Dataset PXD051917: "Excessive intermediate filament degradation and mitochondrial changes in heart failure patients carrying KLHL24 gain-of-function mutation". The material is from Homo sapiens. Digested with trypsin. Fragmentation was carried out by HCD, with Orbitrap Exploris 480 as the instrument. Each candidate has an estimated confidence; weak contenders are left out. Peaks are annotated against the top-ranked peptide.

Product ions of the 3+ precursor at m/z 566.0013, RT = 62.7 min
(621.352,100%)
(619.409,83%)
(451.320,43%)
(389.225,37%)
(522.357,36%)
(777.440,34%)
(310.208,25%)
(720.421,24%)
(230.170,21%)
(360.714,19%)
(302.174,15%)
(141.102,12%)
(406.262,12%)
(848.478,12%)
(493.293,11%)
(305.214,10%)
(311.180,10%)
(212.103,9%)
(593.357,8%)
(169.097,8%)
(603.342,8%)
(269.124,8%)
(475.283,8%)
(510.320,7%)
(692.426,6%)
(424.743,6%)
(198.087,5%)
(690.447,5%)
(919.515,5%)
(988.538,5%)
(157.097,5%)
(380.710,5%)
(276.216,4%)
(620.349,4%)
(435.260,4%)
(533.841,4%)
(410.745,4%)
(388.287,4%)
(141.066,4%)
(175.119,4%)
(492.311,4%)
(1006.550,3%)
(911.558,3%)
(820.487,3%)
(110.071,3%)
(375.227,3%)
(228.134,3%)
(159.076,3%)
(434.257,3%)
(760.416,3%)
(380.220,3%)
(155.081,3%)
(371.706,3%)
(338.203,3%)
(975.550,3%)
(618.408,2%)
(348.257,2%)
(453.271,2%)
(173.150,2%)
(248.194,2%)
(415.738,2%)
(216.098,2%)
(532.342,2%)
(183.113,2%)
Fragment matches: internal-AS-H2O (141.066); internal-AP-CO (141.102); internal-VG (157.097); internal-AS (159.076); internal-AP (169.097); internal-SQ-H2O (198.087); internal-SQ (216.098); internal-QV (228.134); intact tag (305.214); y3 2+ (310.208); b1 (406.262); y1 (451.320); b2-H2O (475.283); b2 (493.293); y2 (522.357); a3 (593.357); b3-H2O (603.342); y3 (619.409); b3 (621.352); y4 (690.447); a4 (692.426); b4 (720.421); b5-NH3 (760.416); b5 (777.440); a6 (820.487); b6 (848.478); b7 (919.515); b8-H2O (988.538); b8 (1006.550)
Candidates, best first:
#1 (tmtpro)-TSQVGAASAPAK(tmtpro) [99%]
Mods: a TMTpro tag on the N-terminus and a TMTpro tag on K12; Precursor error: +0.5 ppm; Backbone bonds with an ion: 11 of 11; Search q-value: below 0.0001; Protein: Treacle protein (TCOF1, Q13428); Protein's organism: Homo sapiens; Residues the ladder does not order: none